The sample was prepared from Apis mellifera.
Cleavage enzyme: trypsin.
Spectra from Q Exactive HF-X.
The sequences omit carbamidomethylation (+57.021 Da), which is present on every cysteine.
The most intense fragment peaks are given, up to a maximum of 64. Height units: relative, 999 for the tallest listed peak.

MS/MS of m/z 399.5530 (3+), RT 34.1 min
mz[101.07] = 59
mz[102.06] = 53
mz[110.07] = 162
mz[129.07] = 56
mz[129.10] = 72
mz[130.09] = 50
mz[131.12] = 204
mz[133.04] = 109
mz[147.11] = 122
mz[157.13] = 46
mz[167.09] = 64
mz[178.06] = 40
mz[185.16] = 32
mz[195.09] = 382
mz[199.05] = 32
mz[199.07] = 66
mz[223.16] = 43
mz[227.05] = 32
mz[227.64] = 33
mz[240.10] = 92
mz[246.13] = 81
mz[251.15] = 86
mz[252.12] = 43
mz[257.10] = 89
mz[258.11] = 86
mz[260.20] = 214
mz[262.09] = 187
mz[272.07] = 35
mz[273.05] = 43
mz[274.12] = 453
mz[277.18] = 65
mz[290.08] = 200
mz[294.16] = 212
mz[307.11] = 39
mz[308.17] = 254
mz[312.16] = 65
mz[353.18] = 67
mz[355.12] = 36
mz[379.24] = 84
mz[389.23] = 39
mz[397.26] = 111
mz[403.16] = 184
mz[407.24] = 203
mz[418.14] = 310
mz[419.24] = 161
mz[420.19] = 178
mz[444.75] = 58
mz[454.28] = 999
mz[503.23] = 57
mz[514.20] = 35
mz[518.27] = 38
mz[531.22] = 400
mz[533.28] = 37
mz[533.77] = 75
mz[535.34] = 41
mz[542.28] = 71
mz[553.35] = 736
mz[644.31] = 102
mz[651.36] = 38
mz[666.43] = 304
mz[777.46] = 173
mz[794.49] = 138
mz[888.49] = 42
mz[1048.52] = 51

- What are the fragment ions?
  454.28 y4
553.35 y5
274.12 b2
531.22 b4
195.09 internal GH
418.14 internal CEQ
666.43 y6
308.17 internal GHL
260.20 y2
294.16 internal VGH
407.24 internal LVGH
290.08 internal CE
262.09 internal CE-CO
403.16 b3
777.46 y7-NH3
110.07 immonium H
794.49 y7
147.11 y1
397.26 y3
133.04 immonium C(cam)
644.31 b5
240.10 internal EQ-H2O
251.15 internal HL
258.11 internal EQ
379.24 y3-H2O
246.13 a2
533.77 y9-NH3^2
129.10 y1-H2O
542.28 y9^2
277.18 y5^2
167.09 internal GH-CO
101.07 immonium Q
503.23 a4
102.06 immonium E
130.09 y1-NH3
223.16 internal HL-CO
389.23 y7-NH3^2
533.28 y9-H2O^2
272.07 internal CE-H2O
514.20 b4-NH3
227.64 y4^2

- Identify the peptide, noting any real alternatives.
  1) LCEQLVGHLK (99%)

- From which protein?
  Prosaposin isoform X1 (408808, A0A7M7GQ60), residues 296 to 305.

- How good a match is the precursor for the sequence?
  Theoretical m/z 399.5534; mass error -1.0 ppm.

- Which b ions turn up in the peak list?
  b2, b3, b4 and b5.

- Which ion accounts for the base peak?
  m/z 454.28 is labelled y4, which refers to the last 4 residues (GHLK), charge 1+.